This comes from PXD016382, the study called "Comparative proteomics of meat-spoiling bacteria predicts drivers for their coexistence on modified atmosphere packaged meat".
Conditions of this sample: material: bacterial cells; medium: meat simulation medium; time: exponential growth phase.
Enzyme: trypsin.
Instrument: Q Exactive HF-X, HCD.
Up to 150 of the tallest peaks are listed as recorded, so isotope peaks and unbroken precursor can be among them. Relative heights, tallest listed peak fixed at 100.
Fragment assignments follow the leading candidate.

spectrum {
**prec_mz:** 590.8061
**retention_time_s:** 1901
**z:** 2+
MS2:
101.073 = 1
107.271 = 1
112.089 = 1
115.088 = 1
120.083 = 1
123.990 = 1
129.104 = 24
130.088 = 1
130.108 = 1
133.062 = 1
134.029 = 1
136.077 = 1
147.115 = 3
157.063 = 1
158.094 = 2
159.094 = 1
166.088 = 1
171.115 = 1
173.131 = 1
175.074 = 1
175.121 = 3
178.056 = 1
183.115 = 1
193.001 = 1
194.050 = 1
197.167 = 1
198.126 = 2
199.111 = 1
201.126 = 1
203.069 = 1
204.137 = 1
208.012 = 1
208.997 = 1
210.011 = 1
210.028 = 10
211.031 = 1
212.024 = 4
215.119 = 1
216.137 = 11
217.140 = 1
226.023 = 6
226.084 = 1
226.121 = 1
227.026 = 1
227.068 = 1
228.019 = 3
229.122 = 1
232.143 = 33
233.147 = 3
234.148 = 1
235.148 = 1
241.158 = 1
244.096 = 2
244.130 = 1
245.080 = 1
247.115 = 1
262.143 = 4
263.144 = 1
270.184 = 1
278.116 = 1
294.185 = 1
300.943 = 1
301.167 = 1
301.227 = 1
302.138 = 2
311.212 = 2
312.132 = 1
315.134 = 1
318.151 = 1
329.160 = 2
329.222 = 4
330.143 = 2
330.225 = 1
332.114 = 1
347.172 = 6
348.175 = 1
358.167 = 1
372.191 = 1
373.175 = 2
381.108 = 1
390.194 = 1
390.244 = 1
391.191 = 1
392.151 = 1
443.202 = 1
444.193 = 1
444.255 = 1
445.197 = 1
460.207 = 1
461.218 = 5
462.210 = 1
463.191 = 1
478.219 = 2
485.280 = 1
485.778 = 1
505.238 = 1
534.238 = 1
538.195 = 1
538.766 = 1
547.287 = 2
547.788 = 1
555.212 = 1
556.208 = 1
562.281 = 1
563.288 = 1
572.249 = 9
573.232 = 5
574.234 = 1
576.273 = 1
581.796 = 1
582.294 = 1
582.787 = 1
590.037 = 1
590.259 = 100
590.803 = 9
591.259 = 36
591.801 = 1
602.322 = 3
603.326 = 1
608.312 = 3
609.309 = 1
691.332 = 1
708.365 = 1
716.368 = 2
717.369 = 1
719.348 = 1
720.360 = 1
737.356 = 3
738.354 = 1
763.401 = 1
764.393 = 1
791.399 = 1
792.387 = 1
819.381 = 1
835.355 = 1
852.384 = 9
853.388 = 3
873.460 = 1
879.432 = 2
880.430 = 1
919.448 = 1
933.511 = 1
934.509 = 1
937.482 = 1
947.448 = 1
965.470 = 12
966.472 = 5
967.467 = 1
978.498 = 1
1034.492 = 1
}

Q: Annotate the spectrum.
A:
- y1, 147.115
- y2, 262.143
- y5, 608.312
- y6, 737.356
- y7, 852.384
- y8, 965.470
- y9++, 547.287
- b2, 216.137
- b3, 329.222
- b4, 444.255
- b6, 720.360
- b7, 791.399
- b9, 1034.492
- y1-H2O, 129.104
- y1-NH3, 130.088
- y2-H2O, 244.130
- y3-H2O, 372.191
- y3-NH3, 373.175
- y6-H2O, 719.348
- y7-NH3, 835.355
- b2-H2O, 198.126
- b2-NH3, 199.111
- b3-H2O, 311.212
- a3, 301.227
- p-H2O++, 581.796
- p-NH3++, 582.294
- p++, 590.803
- AQD internal, 315.134
- IDE internal, 358.167
- DEF internal, 392.151
- DEFA internal, 463.191
- IDEF internal, 505.238
- imm Q, 101.073
- imm F, 120.083
- y1-H2O isotope, 130.108
- b2 isotope, 217.140
- y2 isotope, 263.144
- b3 isotope, 330.225
- y9++ isotope, 547.788
- y5 isotope, 609.309
- y6 isotope, 738.354
- y7 isotope, 853.388
- y8 isotope, 966.472
- y8 2nd isotope, 967.467

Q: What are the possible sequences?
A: SKIDEFAQDK
Estimated confidence: very strong